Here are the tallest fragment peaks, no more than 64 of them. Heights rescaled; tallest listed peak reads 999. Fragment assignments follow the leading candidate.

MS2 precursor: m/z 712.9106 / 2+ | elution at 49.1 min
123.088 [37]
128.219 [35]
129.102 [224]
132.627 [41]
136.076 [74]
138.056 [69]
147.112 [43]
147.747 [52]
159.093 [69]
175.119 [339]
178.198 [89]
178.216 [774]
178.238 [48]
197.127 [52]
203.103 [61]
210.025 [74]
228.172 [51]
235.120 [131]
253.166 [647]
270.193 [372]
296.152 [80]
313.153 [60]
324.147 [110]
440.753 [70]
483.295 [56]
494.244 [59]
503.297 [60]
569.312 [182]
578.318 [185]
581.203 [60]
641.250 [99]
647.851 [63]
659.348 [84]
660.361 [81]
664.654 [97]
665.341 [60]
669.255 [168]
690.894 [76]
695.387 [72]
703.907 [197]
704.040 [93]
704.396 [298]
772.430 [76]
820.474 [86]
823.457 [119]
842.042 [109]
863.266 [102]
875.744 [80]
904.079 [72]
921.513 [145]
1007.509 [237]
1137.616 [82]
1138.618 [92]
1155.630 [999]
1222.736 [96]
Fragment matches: y(1) = 175.119; PH internal = 235.120; b(2)-17 = 253.166; b(2) = 270.193; b(11)(2+) = 569.312; y(11)(2+) = 578.318; y(12)-17(2+) = 647.851; p-18(2+) = 703.907; p-17(2+) = 704.396; y(8) = 820.474; b(7) = 823.457; y(9) = 921.513; b(11) = 1137.616; b(11) iso1 = 1138.618; y(11) = 1155.630
Best candidate: IRPHTFAGLSGLR
Conf.: 0.99
Mods: none; Monoisotopic mass: 1423.8048 Da; Mass error: +1.3 ppm; Explained intensity: 50%

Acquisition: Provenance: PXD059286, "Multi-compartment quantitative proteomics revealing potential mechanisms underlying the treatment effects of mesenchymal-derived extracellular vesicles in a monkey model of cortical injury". The biological material was derived from Macaca mulatta. Sample details: material: depleted plasma; health: cortical injury of primary motor cortex; time: 14 days after injury (before second infusion). Protein cleavage by trypsin. Instrument used: Orbitrap Fusion Lumos. Fragmentation used: HCD.